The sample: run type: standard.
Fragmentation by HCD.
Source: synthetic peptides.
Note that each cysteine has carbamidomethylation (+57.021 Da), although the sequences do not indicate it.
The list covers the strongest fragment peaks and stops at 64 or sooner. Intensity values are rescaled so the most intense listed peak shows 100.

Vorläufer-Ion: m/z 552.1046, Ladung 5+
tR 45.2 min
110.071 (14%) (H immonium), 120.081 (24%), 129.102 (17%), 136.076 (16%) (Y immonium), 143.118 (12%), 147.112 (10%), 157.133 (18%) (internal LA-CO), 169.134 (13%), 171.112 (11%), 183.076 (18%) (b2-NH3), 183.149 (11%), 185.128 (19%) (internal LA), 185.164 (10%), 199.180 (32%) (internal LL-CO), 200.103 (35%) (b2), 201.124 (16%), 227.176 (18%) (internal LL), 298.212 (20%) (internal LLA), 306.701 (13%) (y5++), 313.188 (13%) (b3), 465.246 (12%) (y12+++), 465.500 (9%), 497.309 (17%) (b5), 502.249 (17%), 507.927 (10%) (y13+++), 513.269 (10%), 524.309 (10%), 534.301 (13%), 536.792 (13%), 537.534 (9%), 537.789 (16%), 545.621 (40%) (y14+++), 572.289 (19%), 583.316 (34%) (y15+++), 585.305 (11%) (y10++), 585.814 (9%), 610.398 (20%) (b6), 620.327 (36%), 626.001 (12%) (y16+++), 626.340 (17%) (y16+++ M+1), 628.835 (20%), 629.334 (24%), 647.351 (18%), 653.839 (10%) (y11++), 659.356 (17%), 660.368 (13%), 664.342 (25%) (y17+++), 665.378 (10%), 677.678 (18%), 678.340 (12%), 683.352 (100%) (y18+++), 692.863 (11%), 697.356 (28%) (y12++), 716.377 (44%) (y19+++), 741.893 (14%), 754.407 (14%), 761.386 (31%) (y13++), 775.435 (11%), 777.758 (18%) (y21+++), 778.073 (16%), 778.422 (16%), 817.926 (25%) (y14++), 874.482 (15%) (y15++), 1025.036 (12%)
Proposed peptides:
  AQLLALVGDQLIQSHHYAADAIRPR | firm, 99%
Mods: none; Mass error: -0.6 ppm; Intensity explained: 57%; Bonds covered: 15 of 24; Precursor neutral mass: 2755.487 Da; Stretches of unproven order: A1-Q2, H16-D20, A21-R25